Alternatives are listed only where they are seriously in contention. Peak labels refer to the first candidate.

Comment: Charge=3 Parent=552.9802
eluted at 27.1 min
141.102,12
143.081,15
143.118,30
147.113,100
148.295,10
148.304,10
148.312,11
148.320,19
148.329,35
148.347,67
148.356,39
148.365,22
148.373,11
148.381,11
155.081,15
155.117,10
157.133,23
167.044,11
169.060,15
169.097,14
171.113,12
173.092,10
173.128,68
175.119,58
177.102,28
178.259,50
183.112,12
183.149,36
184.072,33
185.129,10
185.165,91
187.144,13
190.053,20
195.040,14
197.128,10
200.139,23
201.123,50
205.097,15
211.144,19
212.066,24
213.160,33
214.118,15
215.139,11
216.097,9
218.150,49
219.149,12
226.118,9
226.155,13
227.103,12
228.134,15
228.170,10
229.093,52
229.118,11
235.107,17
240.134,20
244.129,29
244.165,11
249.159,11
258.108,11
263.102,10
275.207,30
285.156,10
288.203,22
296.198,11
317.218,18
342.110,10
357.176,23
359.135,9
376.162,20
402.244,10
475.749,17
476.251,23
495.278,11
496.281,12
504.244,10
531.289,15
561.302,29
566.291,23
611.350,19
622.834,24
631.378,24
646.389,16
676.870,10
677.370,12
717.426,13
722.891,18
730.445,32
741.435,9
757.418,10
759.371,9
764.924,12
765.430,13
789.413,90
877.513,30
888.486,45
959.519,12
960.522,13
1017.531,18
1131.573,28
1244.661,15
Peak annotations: 175.119 is y1; 185.165 is a2; 213.160 is b2; 288.203 is y2; 296.198 is b3-18; 402.244 is y3; 531.289 is y4; 566.291 is y9(2+); 622.834 is y10(2+); 722.891 is y12(2+); 888.486 is y7; 1017.531 is y8; 1131.573 is y9; 1244.661 is y10
Sequence: VLTVINQ[Deamidated]TQKENLR (confidence 0.85); VLTVIN[Deamidated]QTQKENLR (confidence 0.15)
Monoisotopic mass: 1655.9206 Da | Mass error: -1.1 ppm | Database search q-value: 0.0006 | From protein: Large ribosomal subunit protein uL29 (RPL35, P42766) | Location: 57-70 | Species: Homo sapiens | Neutral mass: 1655.919 Da

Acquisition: Organism of origin: Homo sapiens. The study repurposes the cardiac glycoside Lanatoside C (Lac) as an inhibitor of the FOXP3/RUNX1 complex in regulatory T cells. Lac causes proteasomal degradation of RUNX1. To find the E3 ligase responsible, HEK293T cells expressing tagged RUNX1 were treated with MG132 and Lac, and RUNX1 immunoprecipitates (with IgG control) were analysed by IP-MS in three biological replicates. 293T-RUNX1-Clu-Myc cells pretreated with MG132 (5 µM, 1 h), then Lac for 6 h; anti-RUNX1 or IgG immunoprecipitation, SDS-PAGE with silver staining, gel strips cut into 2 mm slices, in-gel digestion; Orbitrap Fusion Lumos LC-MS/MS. Experimental condition: strain: HEK293T expressing RUNX1-Clu-Myc; genotype: overexpression of RUNX1-Clu-Myc; treatment: MG132 then Lanatoside C; dose: MG132 5 µM; time: MG132 1 h, then Lanatoside C 6 h. The digestion used trypsin. How were the spectra acquired? On Orbitrap Fusion Lumos, using HCD.